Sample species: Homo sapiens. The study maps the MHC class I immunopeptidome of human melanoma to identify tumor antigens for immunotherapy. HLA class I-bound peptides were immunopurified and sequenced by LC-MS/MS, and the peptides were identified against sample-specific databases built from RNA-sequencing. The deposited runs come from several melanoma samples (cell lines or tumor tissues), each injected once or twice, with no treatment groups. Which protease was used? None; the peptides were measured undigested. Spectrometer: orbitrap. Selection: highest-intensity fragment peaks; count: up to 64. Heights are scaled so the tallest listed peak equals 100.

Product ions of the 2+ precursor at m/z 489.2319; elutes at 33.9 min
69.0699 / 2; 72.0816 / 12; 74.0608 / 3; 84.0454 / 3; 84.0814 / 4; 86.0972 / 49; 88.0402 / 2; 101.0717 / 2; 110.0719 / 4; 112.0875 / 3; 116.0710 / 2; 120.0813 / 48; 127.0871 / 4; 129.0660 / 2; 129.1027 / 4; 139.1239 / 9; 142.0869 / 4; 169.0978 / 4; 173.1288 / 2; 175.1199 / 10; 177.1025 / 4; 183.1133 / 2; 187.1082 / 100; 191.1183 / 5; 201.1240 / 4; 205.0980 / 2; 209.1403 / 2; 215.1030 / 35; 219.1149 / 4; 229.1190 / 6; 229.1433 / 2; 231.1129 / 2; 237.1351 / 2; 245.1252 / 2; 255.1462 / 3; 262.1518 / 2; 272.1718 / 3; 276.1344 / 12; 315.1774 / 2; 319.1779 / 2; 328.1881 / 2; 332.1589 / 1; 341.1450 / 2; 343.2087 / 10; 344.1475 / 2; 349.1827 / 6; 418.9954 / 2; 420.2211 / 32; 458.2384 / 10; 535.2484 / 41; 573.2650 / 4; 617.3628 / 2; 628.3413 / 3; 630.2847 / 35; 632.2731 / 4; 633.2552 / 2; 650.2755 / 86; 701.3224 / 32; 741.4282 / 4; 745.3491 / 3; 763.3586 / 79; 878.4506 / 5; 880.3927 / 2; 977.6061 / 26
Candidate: DVIDDASSR - confident, 99%
Modified residues: none | Elemental formula: C38H64N12O18 | Protein match: All trans-polyprenyl-diphosphate synthase PDSS1 (PDSS1, Q5T2R2) | Location: 181-189 | Observed mass: 976.449 Da | Order not fixed by the main ion series: D1-V2
Peaks accounted for: imm. V (72.0816), imm. L/I (86.0972), a_1 (88.0402), imm. R-17 (112.0875), y_1 (175.1199), a_2 (187.1082), ID-28 internal (201.1240), b_2 (215.1030), ID internal (229.1190), y_2-17 (245.1252), y_2 (262.1518), b_3 (328.1881), y_3-17 (332.1589), IDD internal (344.1475), y_3 (349.1827), y_4 (420.2211), y_5 (535.2484), y_6-17 (633.2552), y_6 (650.2755), y_7-18 (745.3491), y_7 (763.3586)